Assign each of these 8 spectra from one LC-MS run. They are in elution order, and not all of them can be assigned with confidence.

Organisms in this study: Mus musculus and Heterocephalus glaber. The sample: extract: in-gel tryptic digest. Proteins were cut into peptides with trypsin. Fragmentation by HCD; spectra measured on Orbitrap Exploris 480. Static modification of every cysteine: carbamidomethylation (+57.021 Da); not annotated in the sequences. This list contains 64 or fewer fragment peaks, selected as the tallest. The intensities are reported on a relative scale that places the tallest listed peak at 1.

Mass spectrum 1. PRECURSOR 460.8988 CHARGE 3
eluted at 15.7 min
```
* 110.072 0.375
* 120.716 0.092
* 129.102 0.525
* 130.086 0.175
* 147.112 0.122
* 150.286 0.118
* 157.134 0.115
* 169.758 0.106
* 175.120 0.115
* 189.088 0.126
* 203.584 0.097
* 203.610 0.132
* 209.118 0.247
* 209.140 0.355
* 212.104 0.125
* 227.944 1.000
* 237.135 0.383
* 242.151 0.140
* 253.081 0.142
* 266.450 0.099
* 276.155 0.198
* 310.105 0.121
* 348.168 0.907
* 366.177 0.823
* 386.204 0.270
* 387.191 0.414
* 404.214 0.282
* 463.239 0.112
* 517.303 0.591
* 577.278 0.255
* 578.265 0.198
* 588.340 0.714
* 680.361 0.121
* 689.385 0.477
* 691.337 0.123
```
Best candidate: HVEPNN[Deamidated]TAIQEK
Reliability: tentative, 45%
Runners-up: HVEPN[Deamidated]NTAIQEK (tentative, 40%); anything else (speculative, 15%)
Peak annotations for the first candidate: 348.168: b3-H2O, 366.177: b3, 588.340: y5, 517.303: y4, 129.102: y1-H2O, 689.385: y6, 387.191: y3-NH3, 237.135: b2, 110.072: imm H, 209.140: a2, 404.214: y3, 386.204: y3-H2O, 577.278: b5, 276.155: y2, 130.086: y1-NH3, 242.151: internal IQ, 212.104: internal PN, 147.112: y1, 463.239: b4

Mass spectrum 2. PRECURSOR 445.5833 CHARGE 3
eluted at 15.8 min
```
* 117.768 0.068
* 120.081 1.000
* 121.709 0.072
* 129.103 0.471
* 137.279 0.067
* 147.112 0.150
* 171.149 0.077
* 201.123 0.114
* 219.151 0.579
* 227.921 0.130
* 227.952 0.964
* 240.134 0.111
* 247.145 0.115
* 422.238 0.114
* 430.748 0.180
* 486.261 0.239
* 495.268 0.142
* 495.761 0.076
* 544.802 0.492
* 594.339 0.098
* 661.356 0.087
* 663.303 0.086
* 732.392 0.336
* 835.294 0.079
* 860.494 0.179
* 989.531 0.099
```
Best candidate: FVVEKAEQ[Deamidated]QKK
Reliability: tentative, 55%
Runners-up: FVVEKAEQQ[Deamidated]KK (tentative, 40%)
Same sequence; the site is what is uncertain.
Peak annotations for the first candidate: 120.081: imm F, 219.151: a2, 544.802: y9^2+, 129.103: y1-H2O, 732.392: y6, 486.261: y8-H2O^2+, 430.748: y7^2+, 860.494: y7, 147.112: y1, 495.268: y8^2+, 247.145: b2, 422.238: y7-NH3^2+, 989.531: y8, 594.339: y10^2+, 661.356: y5

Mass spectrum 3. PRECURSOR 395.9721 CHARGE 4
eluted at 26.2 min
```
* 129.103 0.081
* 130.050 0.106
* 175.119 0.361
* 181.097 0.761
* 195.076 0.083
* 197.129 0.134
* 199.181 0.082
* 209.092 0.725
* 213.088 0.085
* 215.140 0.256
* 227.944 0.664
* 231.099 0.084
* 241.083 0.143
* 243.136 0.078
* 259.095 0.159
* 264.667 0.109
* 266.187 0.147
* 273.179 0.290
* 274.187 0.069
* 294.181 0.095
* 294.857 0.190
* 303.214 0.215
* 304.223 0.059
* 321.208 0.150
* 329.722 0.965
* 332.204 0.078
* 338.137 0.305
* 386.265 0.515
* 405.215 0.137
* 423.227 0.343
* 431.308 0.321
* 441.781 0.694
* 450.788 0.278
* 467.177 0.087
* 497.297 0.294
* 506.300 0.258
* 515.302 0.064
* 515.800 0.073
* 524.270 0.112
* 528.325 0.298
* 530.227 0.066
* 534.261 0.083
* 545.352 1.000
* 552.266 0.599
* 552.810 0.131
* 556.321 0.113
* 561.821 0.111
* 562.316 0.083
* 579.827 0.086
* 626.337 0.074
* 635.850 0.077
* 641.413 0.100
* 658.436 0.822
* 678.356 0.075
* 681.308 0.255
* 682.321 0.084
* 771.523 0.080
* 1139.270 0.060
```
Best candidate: LTPE[Dehydrated]EEEILNKKR
Reliability: speculative, 35%
Runners-up: LT[Dehydrated]PEEEEILNKKR (speculative, 35%); LTPEEEE[Dehydrated]ILNKKR (speculative, 5%); anything else (speculative, 25%)
Same sequence; the site is what is uncertain.
Peak annotations for the first candidate: 545.352: y4, 329.722: y5^2+, 658.436: y5, 181.097: internal PE[Dehydrated]-CO, 209.092: internal PE[Dehydrated], 441.781: y7-H2O^2+, 552.266: b5, 386.265: y6^2+, 175.119: y1, 423.227: b4, 431.308: y3, 338.137: internal PE[Dehydrated]E, 528.325: y4-NH3, 273.179: y4^2+, 450.788: y7^2+, 506.300: y8-H2O^2+, 215.140: b2, 681.308: b6, 303.214: y2, 259.095: internal EE, 321.208: y5-NH3^2+, 241.083: internal E[Dehydrated]E, 405.215: b4-H2O, 197.129: b2-H2O, 524.270: a5, 264.667: y4-NH3^2+, 641.413: y5-NH3, 294.181: b3-H2O, 467.177: internal PE[Dehydrated]EE, 579.827: y9^2+, 213.088: internal E[Dehydrated]E-CO, 231.099: internal EE-CO, 534.261: b5-H2O, 771.523: y6, 243.136: internal EI, 626.337: y10-H2O^2+, 515.800: y8^2+ isotope, 515.302: y8^2+

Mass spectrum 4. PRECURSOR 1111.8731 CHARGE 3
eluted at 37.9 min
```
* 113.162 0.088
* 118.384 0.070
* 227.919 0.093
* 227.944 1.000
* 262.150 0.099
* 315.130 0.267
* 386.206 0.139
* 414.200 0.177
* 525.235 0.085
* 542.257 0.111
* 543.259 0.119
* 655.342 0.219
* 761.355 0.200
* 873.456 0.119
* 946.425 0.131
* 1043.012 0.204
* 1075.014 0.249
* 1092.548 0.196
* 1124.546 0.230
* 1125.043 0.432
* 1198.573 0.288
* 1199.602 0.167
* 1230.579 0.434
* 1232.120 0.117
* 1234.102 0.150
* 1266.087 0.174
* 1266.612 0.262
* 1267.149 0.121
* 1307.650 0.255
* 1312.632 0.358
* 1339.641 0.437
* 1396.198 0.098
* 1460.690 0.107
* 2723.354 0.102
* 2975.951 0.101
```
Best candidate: GGAEVQIFAPDVPQM[Oxidation]HVIDHTKGQPSEGESR with an M+1 precursor
Reliability: good, 85%
Runners-up: anything else (speculative, 15%)
Peak annotations: 1339.641: y24^2+, 1230.579: y22^2+, 1125.043: y20^2+ isotope, 1312.632: y12, 315.130: b4, 1075.014: y19^2+, 1124.546: y20^2+, 655.342: b7, 1043.012: y19-CH4SO^2+, 761.355: y7, 1092.548: y20-CH4SO^2+, 414.200: b5, 1266.087: y23^2+, 1234.102: y23-CH4SO^2+, 386.206: a5, 946.425: y9, 873.456: b9, 543.259: b6 isotope, 542.257: b6, 262.150: y2, 1396.198: y25^2+, 525.235: b6-NH3

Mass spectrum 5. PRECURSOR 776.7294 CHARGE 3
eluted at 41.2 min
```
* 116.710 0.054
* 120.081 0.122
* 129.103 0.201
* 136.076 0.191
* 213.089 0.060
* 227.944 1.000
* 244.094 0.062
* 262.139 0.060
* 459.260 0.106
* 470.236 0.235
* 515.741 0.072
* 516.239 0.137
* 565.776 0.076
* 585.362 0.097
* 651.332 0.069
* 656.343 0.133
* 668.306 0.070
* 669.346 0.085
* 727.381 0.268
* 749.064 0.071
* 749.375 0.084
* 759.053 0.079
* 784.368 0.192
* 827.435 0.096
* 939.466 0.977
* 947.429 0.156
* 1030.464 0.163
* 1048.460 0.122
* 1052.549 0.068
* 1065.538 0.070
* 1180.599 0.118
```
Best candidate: AHM[Oxidation]VTLDYTVQLPDAGQAGAPR with an M+1 precursor
Reliability: good, 90%
Peak annotations: 939.466: y10, 727.381: y8, 470.236: y10^2+, 784.368: b7, 136.076: imm Y, 1030.464: b9-H2O, 947.429: b8, 516.239: b9-H2O^2+ isotope, 656.343: y7, 1048.460: b9, 1180.599: y12, 669.346: b6, 515.741: b9-H2O^2+, 651.332: b6-H2O, 1052.549: y11, 244.094: internal DAG, 213.089: internal PD

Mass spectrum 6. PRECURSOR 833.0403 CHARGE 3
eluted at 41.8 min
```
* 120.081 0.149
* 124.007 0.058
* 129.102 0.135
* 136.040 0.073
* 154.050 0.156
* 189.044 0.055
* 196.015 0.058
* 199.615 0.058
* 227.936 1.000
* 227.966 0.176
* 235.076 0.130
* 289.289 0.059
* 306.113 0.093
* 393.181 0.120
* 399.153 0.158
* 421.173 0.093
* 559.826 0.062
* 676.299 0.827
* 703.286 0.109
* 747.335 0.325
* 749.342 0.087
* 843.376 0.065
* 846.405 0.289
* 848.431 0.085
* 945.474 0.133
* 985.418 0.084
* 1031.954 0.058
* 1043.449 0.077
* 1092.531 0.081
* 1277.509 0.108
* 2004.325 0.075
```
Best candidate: SM[Oxidation]AEN[Deamidated]GHLQYEQFVVAPGEDMK
Reliability: fair, 70%
Runners-up: SM[Oxidation]AENGHLQ[Deamidated]YEQFVVAPGEDMK (speculative, 10%); anything else (speculative, 20%)
Same sequence; the site is what is uncertain.
Peak annotations for the first candidate: 676.299: y6, 747.335: y7, 846.405: y8, 399.153: internal PGED, 120.081: imm F, 129.102: y1-H2O, 945.474: y9, 235.076: b2, 393.181: y3, 703.286: b12^2+, 1277.509: b11, 306.113: b3, 421.173: internal QYE

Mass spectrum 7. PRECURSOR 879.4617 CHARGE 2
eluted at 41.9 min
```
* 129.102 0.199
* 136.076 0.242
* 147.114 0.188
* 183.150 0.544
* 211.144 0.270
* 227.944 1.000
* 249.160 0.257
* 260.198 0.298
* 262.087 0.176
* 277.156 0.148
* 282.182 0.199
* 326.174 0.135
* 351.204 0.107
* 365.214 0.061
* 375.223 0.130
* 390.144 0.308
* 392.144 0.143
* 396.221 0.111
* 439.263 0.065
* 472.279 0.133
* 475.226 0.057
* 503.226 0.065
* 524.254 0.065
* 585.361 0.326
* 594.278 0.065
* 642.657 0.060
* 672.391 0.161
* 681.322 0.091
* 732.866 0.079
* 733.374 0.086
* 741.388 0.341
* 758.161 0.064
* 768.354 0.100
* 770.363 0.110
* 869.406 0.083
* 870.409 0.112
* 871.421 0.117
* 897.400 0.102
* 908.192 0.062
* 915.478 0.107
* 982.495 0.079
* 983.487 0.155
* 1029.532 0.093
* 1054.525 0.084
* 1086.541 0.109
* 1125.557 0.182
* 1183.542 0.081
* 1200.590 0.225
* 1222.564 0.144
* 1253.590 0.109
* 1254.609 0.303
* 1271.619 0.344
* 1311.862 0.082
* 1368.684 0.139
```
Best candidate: LYPIANGNNQ[Deamidated]SPIDIK
Reliability: tentative, 50%
Runners-up: LYPIANGNN[Deamidated]QSPIDIK (tentative, 45%)
Same sequence; the site is what is uncertain.
Peak annotations for the first candidate: 1271.619: y12, 741.388: y14^2+, 585.361: y5, 1254.609: y12-NH3, 260.198: y2, 249.160: a2, 136.076: imm Y, 1200.590: y11, 129.102: y1-H2O, 282.182: internal PIA, 147.114: y1, 672.391: y6, 277.156: b2, 326.174: internal PID, 375.223: y3, 1253.590: b12-NH3, 1086.541: b10, 915.478: y8, 1029.532: y9, 733.374: y14-NH3^2+ isotope, 1183.542: y11-NH3, 732.866: y14-NH3^2+

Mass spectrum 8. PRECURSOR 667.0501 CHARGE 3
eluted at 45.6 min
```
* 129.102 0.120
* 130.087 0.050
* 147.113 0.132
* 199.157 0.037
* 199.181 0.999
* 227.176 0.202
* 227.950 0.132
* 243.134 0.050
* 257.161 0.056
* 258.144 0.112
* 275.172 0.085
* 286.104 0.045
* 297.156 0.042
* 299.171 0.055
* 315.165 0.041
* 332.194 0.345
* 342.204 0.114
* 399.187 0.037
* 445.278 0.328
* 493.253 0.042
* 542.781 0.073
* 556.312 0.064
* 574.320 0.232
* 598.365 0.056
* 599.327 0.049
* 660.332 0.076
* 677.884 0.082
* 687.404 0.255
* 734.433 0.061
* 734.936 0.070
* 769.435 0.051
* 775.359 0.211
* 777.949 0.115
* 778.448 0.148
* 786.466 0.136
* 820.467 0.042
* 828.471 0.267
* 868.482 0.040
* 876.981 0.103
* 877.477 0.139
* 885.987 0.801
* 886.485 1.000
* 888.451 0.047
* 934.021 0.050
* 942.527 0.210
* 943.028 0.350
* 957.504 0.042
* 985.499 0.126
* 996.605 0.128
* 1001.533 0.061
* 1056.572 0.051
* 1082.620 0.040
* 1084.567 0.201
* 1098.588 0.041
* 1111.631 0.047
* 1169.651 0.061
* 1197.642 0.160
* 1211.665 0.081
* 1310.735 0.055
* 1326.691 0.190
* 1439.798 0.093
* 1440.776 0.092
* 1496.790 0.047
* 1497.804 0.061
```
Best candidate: IIDTSLSRDPLVIELGQK with an M+2 precursor
Reliability: firm, 99%
Peak annotations: 886.485: y16^2+ isotope, 199.181: a2, 885.987: y16^2+, 943.028: y17^2+ isotope, 332.194: y3, 445.278: y4, 828.471: y15^2+, 687.404: y6, 574.320: y5, 942.527: y17^2+, 227.176: b2, 778.448: y14^2+ isotope, 877.477: y16-NH3^2+, 786.466: y7, 147.113: y1, 996.605: y9, 129.102: y1-H2O, 777.949: y14^2+, 342.204: b3, 258.144: y2-NH3, 876.981: y16-H2O^2+, 275.172: y2, 677.884: y12^2+, 1211.665: b11, 734.936: y13^2+ isotope, 734.433: y13^2+, 1001.533: b9, 257.161: y2-H2O, 1310.735: b12, 299.171: internal LGQ, 934.021: y17-NH3^2+, 243.134: internal IE, 130.087: y1-NH3, 1111.631: y10, 315.165: y3-NH3, 1098.588: b10, 868.482: b8-H2O